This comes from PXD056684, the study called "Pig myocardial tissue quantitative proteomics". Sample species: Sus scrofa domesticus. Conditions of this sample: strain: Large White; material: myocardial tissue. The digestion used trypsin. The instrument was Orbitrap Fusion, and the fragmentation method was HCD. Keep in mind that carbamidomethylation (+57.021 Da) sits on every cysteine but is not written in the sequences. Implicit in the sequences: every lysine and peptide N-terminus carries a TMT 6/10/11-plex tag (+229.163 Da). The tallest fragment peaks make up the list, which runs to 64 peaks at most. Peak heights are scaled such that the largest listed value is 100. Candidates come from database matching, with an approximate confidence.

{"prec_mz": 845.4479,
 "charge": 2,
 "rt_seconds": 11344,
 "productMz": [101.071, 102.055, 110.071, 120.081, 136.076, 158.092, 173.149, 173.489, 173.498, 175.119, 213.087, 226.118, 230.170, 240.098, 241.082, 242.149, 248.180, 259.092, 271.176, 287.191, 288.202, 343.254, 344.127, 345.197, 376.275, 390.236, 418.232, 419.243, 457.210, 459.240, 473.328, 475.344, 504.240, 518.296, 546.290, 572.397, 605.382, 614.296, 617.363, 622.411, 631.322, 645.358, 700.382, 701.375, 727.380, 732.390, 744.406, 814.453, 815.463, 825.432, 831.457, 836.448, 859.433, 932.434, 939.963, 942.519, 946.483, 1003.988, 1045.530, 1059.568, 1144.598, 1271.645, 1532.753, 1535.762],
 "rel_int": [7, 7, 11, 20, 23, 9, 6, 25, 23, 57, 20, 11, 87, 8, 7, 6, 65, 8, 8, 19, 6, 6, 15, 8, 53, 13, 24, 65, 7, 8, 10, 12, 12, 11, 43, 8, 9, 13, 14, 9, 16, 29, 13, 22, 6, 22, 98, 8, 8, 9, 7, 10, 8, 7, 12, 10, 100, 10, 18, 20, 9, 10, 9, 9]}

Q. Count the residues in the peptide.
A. 13 residues long.

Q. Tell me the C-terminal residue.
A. The residue is arginine (R).

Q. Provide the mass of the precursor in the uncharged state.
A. A neutral mass of 1688.881 Da follows from (m/z − 1.00728) × 2.

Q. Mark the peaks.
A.
- 101.07: imm. Q
- 158.09: y1-NH3
- 175.12: y1
- 213.09: int. PD
- 230.17: whole tag
- 271.18: y2-NH3
- 287.19: b1
- 288.20: y2
- 344.13: int. PDM
- 390.24: a2
- 418.23: b2
- 419.24: y3
- 457.21: int. IPDM
- 518.30: a3
- 546.29: b3
- 614.30: y5-NH3
- 617.36: a4
- 631.32: y5
- 645.36: b4
- 727.38: y6-NH3
- 732.39: b5
- 744.41: y6
- 831.46: b6
- 859.43: y7
- 946.48: b7
- 1045.53: y9
- 1059.57: b8
- 1144.60: y10
- 1271.65: b10

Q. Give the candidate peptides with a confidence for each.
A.
#1 GMQVSVDIPDMLR (99%)

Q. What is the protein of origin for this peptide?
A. Nebulette (NEBL, A0A8D1UAW1), residues 534 to 546; number of other genes with the same peptide: 18.

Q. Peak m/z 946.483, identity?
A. The ion at m/z 946.483 is b7, corresponding to the first 7 residues (GMQVSVD), charge 1+.